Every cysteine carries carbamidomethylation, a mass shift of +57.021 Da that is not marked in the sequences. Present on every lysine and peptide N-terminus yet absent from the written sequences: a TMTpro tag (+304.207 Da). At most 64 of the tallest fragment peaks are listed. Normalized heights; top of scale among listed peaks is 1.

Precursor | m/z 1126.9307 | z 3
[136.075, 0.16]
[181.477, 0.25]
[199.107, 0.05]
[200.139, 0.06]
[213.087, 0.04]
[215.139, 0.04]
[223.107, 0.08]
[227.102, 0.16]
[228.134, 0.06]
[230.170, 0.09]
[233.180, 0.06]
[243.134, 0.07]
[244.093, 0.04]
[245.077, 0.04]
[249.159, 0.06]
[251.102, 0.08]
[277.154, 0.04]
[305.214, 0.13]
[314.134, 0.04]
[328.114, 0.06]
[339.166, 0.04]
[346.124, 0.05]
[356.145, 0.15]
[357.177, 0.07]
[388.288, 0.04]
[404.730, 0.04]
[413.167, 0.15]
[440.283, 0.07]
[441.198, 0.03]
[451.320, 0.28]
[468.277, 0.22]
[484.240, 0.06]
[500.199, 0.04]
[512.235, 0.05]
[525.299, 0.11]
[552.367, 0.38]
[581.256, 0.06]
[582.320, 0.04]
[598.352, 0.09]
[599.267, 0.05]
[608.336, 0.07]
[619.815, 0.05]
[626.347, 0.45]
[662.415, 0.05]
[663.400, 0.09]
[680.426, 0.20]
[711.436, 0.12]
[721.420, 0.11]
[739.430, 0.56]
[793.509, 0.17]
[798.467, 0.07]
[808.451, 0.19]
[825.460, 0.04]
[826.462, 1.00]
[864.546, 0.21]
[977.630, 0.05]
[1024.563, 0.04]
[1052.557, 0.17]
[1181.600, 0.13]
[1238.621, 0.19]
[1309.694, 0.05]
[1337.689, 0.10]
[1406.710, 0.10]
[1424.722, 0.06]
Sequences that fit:
1. YGTISPEEGVSYLENLDETIALQTK [confident, 99%]
PTMs: only the fixed ones | Intensity explained: 89% | Bonds covered: 16 of 24 | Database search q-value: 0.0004 | Protein match: Secretogranin-3 (Scg3, P47867) | Location: 319-343 | Taxon: Mus musculus | Observed mass: 3377.770 Da
Fragment matches: imm. Y at 136.075 | int(PE-CO) at 199.107 | int(NL-CO) at 200.139 | int(TI) at 215.139 | int(SY-CO) at 223.107 | int(PE) at 227.102 | int(NL) at 228.134 | int(LE) at 243.134 | int(EN) at 244.093 | int(DE) at 245.077 | int(YL-CO) at 249.159 | int(SY) at 251.102 | int(YL) at 277.154 | tag ion at 305.214 | int(SPE) at 314.134 | int(DET-H2O) at 328.114 | int(LEN-H2O) at 339.166 | int(DET) at 346.124 | int(PEE) at 356.145 | int(LEN) at 357.177 | int(PEEG) at 413.167 | a1 at 440.283 | y1 at 451.320 | b1 at 468.277 | int(PEEGV) at 512.235 | b2 at 525.299 | y2 at 552.367 | a3 at 598.352 | int(PEEGVS) at 599.267 | b3-H2O at 608.336 | b3 at 626.347 | y3-H2O at 662.415 | y3-NH3 at 663.400 | y3 at 680.426 | a4 at 711.436 | b4-H2O at 721.420 | b4 at 739.430 | y4 at 793.509 | a5 at 798.467 | b5-H2O at 808.451 | b5 at 826.462 | y5 at 864.546 | y6 at 977.630 | a7 at 1024.563 | b7 at 1052.557 | b8 at 1181.600 | b9 at 1238.621 | a10 at 1309.694 | b10 at 1337.689 | b11-H2O at 1406.710 | b11 at 1424.722

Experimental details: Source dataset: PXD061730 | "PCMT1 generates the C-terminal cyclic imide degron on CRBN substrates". Species in the dataset: Homo sapiens and Mus musculus. Sample details: run type: fraction series; material: hippocampus; tmt channels: wild type and Crbn knockout mice (4 each); fraction: 7. Digest: trypsin. Instrument used: Orbitrap Eclipse. Fragmentation used: HCD.